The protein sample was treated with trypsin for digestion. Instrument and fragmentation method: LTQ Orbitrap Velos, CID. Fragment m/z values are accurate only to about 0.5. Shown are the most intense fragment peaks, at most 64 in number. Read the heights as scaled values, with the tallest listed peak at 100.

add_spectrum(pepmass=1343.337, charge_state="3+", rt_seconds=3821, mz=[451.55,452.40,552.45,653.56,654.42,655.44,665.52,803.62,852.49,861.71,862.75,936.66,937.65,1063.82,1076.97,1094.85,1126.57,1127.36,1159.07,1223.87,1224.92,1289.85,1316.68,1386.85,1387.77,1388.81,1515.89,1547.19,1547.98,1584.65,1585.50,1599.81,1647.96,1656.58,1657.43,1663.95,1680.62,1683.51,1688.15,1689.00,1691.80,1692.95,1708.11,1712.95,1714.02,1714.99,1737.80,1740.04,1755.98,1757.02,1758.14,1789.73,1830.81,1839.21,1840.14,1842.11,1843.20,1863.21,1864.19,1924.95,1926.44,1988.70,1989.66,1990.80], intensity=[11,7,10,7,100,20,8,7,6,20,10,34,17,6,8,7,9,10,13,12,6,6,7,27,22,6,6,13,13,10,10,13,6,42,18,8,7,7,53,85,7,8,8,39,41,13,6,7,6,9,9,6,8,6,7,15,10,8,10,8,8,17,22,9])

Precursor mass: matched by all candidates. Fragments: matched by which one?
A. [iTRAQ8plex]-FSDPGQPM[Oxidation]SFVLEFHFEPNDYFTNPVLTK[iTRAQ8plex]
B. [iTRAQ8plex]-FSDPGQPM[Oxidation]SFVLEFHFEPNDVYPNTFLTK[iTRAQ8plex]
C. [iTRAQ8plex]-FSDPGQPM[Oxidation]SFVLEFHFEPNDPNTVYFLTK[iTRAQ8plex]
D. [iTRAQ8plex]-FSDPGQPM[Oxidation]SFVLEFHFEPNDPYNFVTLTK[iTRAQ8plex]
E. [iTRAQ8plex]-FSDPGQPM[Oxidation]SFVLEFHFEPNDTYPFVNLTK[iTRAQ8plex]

A, i.e. [iTRAQ8plex]-FSDPGQPM[Oxidation]SFVLEFHFEPNDYFTNPVLTK[iTRAQ8plex].

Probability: 99%
Identified fragments:
m/z 451.55: y1
m/z 452.40: b1
m/z 552.45: y2
m/z 654.42: b3
m/z 655.44: b3 isotope
m/z 665.52: y3
m/z 861.71: y5
m/z 862.75: y5 isotope
m/z 936.66: b6
m/z 937.65: b6 isotope
m/z 1063.82: y15(2+)
m/z 1223.87: y8
m/z 1224.92: y8 isotope
m/z 1386.85: y9
m/z 1387.77: y9 isotope
m/z 1547.19: y23(2+)
m/z 1584.65: b24(2+)
m/z 1688.15: y26(2+)
m/z 1712.95: y12
m/z 1714.02: y12 isotope
m/z 1755.98: b13
m/z 1789.73: b28(2+)
m/z 1842.11: y13
m/z 1843.20: y13 isotope